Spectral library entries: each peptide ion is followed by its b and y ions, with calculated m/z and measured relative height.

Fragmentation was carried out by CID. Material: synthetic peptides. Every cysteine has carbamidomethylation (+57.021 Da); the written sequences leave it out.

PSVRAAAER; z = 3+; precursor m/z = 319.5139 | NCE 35
<pre>
• 175.119=20 [y(1)]
• 185.092=20 [b(2)]
• 337.191=10 [y(6)^2]
• 375.199=20 [y(3)]
• 386.725=260 [y(7)^2]
• 391.711=10 [b(8)^2]
• 430.241=999 [y(8)^2]
</pre>

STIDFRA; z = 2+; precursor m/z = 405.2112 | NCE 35
<pre>
• 189.087=390 [b(2)]
• 246.156=20 [y(2)]
• 254.629=20 [y(4)^2]
• 302.171=60 [b(3)]
• 311.171=240 [y(5)^2]
• 360.687=140 [b(6)^2]
• 361.695=70 [y(6)^2]
• 393.224=619 [y(3)]
• 417.198=90 [b(4)]
• 508.251=719 [y(4)]
• 564.266=30 [b(5)]
• 621.336=999 [y(5)]
• 720.367=20 [b(6)]
</pre>

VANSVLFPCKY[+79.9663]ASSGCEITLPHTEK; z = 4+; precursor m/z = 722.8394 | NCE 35
<pre>
• 242.138=10 [y(6)^3]
• 257.635=30 [y(4)^2]
• 276.155=30 [y(2)]
• 285.156=50 [b(3)]
• 306.161=30 [y(5)^2]
• 313.515=20 [y(8)^3]
• 356.529=20 [y(9)^3]
• 362.703=20 [y(6)^2]
• 372.188=100 [b(4)]
• 377.203=70 [y(3)]
• 409.873=40 [y(10)^3]
• 413.227=50 [y(7)^2]
• 428.880=60 [y(11)^3]
• 457.891=30 [y(12)^3]
• 469.769=40 [y(8)^2]
• 471.256=230 [b(5)]
• 486.901=40 [y(13)^3]
• 510.580=40 [y(14)^3]
• 514.262=90 [y(4)]
• 534.290=80 [y(9)^2]
• 558.797=50 [b(10)^2]
• 584.340=240 [b(6)]
• 591.590=30 [y(15)^3]
• 611.315=999 [y(5)]
• 614.306=150 [y(10)^2]
• 634.289=190 [y(16)^3]
• 642.816=210 [y(11)^2]
• 680.312=589 [b(11)^2]
• 686.332=460 [y(12)^2]
• 687.632=220 [y(17)^3]
• 715.831=30 [b(12)^2]
• 729.848=70 [y(13)^2]
• 731.409=100 [b(7)]
• 759.347=120 [b(13)^2]
• 765.367=220 [y(14)^2]
• 802.863=80 [b(14)^2]
• 825.446=539 [y(7)]
• 828.461=100 [b(8)]
• 831.373=90 [b(15)^2]
• 838.052=100 [b(22)^3]
• 839.723=370 [y(21)^3]
• 868.734=769 [y(22)^3]
• 871.734=80 [b(23)^3]
• 886.882=80 [y(15)^2]
• 911.389=40 [b(16)^2]
• 914.748=70 [b(24)^3]
• 930.427=729 [y(24)^3]
• 938.531=170 [y(8)]
• 950.929=40 [y(16)^2]
• 975.910=60 [b(17)^2]
• 988.492=60 [b(9)]
• 1030.944=30 [y(17)^2]
• 1032.452=60 [b(18)^2]
• 1067.573=70 [y(9)]
• 1079.471=220 [y(18)^2]
• 1082.976=30 [b(19)^2]
• 1116.587=20 [b(10)]
• 1139.518=20 [b(20)^2]
• 1188.044=90 [b(21)^2]
• 1209.547=30 [y(20)^2]
• 1227.604=30 [y(10)]
• 1256.574=10 [b(22)^2]
• 1284.625=20 [y(11)]
• 1371.657=10 [y(12)]
</pre>

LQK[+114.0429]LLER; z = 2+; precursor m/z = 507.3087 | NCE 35
<pre>
• 175.119=100 [y(1)]
• 242.150=230 [b(2)]
• 304.162=200 [y(2)]
• 355.732=40 [b(5)^2]
• 386.737=110 [y(5)^2]
• 417.246=230 [y(3)]
• 420.253=10 [b(6)^2]
• 450.767=290 [y(6)^2]
• 484.288=330 [b(3)]
• 530.330=529 [y(4)]
• 597.372=110 [b(4)]
• 710.456=110 [b(5)]
• 772.468=999 [y(5)]
• 839.499=80 [b(6)]
• 900.526=30 [y(6)]
</pre>

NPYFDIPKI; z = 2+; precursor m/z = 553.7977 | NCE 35
<pre>
• 212.103=90 [b(2)]
• 260.197=80 [y(2)]
• 357.250=979 [y(3)]
• 375.166=210 [b(3)]
• 448.250=330 [y(7)^2]
• 470.334=310 [y(4)]
• 488.250=190 [b(8)^2]
• 496.776=999 [y(8)^2]
• 522.235=110 [b(4)]
• 585.361=400 [y(5)]
• 637.262=230 [b(5)]
• 732.429=589 [y(6)]
• 750.346=509 [b(6)]
• 847.398=60 [b(7)]
• 895.492=260 [y(7)]
• 975.493=60 [b(8)]
</pre>

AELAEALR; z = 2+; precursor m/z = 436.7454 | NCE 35
<pre>
• 175.119=40 [y(1)]
• 201.087=559 [b(2)]
• 288.203=80 [y(2)]
• 314.171=320 [b(3)]
• 336.706=250 [y(6)^2]
• 359.240=170 [y(3)]
• 385.208=210 [b(4)]
• 401.227=40 [y(7)^2]
• 488.283=350 [y(4)]
• 514.251=90 [b(5)]
• 559.320=629 [y(5)]
• 585.288=50 [b(6)]
• 672.404=999 [y(6)]
• 698.372=60 [b(7)]
</pre>

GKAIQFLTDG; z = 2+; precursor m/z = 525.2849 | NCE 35
<pre>
• 186.124=67 [b(2)]
• 191.066=266 [y(2)]
• 257.161=50 [b(3)]
• 292.114=583 [y(3)]
• 370.245=616 [b(4)]
• 379.732=67 [b(7)^2]
• 405.198=483 [y(4)]
• 430.255=133 [b(8)^2]
• 487.769=932 [b(9)^2]
• 496.774=316 [y(9)^2]
• 498.303=966 [b(5)]
• 552.266=949 [y(5)]
• 645.372=599 [b(6)]
• 680.325=633 [y(6)]
• 758.456=999 [b(7)]
• 793.409=67 [y(7)]
• 859.504=699 [b(8)]
• 864.446=117 [y(8)]
</pre>

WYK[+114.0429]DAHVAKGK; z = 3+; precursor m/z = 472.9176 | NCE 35
<pre>
• 204.134=10 [y(2)]
• 251.671=10 [y(5)^2]
• 320.200=40 [y(6)^2]
• 332.229=10 [y(3)]
• 350.150=90 [b(2)]
• 354.161=20 [b(4)^2]
• 355.719=999 [y(7)^2]
• 403.266=110 [y(4)]
• 413.233=100 [y(8)^2]
• 458.209=470 [b(6)^2]
• 502.335=210 [y(5)]
• 507.743=50 [b(7)^2]
• 534.301=669 [y(9)^2]
• 543.262=10 [b(8)^2]
• 592.288=50 [b(3)]
• 607.309=40 [b(9)^2]
• 615.833=260 [y(10)^2]
• 635.820=50 [b(10)^2]
• 639.394=10 [y(6)]
• 707.315=300 [b(4)]
• 710.431=10 [y(7)]
• 915.411=10 [b(6)]
</pre>

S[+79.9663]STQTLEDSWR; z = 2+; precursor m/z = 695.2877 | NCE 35
<pre>
• 255.038=40 [b(2)]
• 356.085=80 [b(3)]
• 361.198=280 [y(2)]
• 448.230=889 [y(3)]
• 453.719=10 [y(7)^2]
• 484.144=120 [b(4)]
• 517.749=60 [y(8)^2]
• 563.257=999 [y(4)]
• 568.273=290 [y(9)^2]
• 585.192=340 [b(5)]
• 611.789=20 [y(10)^2]
• 805.384=639 [y(6)]
• 827.318=180 [b(7)]
• 906.432=979 [y(7)]
• 942.345=140 [b(8)]
• 1029.377=80 [b(9)]
• 1034.490=280 [y(8)]
• 1135.538=30 [y(9)]
• 1215.457=40 [b(10)]
</pre>

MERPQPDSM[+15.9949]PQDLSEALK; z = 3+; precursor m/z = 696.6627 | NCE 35
<pre>
• 260.197=20 [y(2)]
• 261.090=10 [b(2)]
• 331.234=20 [y(3)]
• 417.191=150 [b(3)]
• 427.695=30 [b(7)^2]
• 452.243=10 [y(8)^2]
• 460.277=30 [y(4)]
• 471.211=70 [b(8)^2]
• 500.769=889 [y(9)^2]
• 514.244=10 [b(4)]
• 544.729=739 [b(9)^2]
• 547.309=120 [y(5)]
• 574.287=150 [y(10)^2]
• 593.255=50 [b(10)^2]
• 617.803=120 [y(11)^2]
• 642.303=380 [b(5)]
• 657.284=160 [b(11)^2]
• 660.393=130 [y(6)]
• 675.316=529 [y(12)^2]
• 714.798=160 [b(12)^2]
• 723.843=460 [y(13)^2]
• 771.340=110 [b(13)^2]
• 775.420=230 [y(7)]
• 787.872=20 [y(14)^2]
• 814.856=30 [b(14)^2]
• 836.398=280 [y(15)^2]
• 854.383=160 [b(7)]
• 879.377=50 [b(15)^2]
• 903.478=60 [y(8)]
• 914.896=110 [b(16)^2]
• 941.415=90 [b(8)]
• 971.438=140 [b(17)^2]
• 978.970=20 [y(17)^2]
• 1000.531=999 [y(9)]
• 1088.450=470 [b(9)]
• 1147.566=20 [y(10)]
• 1234.598=20 [y(11)]
</pre>

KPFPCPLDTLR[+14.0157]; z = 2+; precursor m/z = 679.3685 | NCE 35
<pre>
• 226.155=60 [b(2)]
• 302.219=40 [y(2)]
• 364.183=10 [b(6)^2]
• 373.223=120 [b(3)]
• 403.266=320 [y(3)]
• 444.734=40 [y(7)^2]
• 470.276=50 [b(4)]
• 493.260=360 [y(8)^2]
• 518.293=70 [y(4)]
• 528.763=50 [b(9)^2]
• 566.795=360 [y(9)^2]
• 585.305=30 [b(10)^2]
• 615.321=250 [y(10)^2]
• 630.307=70 [b(5)]
• 631.377=70 [y(5)]
• 728.430=290 [y(6)]
• 840.444=30 [b(7)]
• 888.461=120 [y(7)]
• 955.471=320 [b(8)]
• 985.514=999 [y(8)]
• 1056.518=80 [b(9)]
• 1132.582=240 [y(9)]
• 1169.602=100 [b(10)]
• 1229.635=120 [y(10)]
</pre>

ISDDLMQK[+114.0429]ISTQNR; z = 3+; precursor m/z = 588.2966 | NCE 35
<pre>
• 201.123=90 [b(2)]
• 289.162=50 [y(2)]
• 303.154=20 [y(5)^2]
• 316.150=20 [b(3)]
• 359.696=30 [y(6)^2]
• 417.220=130 [y(3)]
• 431.177=110 [b(4)]
• 480.765=190 [y(7)^2]
• 518.268=340 [y(4)]
• 523.253=120 [b(8)^2]
• 544.261=200 [b(5)]
• 544.794=210 [y(8)^2]
• 579.795=210 [b(9)^2]
• 605.300=999 [y(5)]
• 610.314=250 [y(9)^2]
• 623.311=90 [b(10)^2]
• 666.856=70 [y(10)^2]
• 673.835=20 [b(11)^2]
• 675.302=150 [b(6)]
• 718.384=210 [y(6)]
• 724.370=130 [y(11)^2]
• 737.864=20 [b(12)^2]
• 781.883=839 [y(12)^2]
• 803.360=140 [b(7)]
• 825.399=779 [y(13)^2]
• 960.522=20 [y(7)]
• 1045.498=110 [b(8)]
• 1158.582=20 [b(9)]
</pre>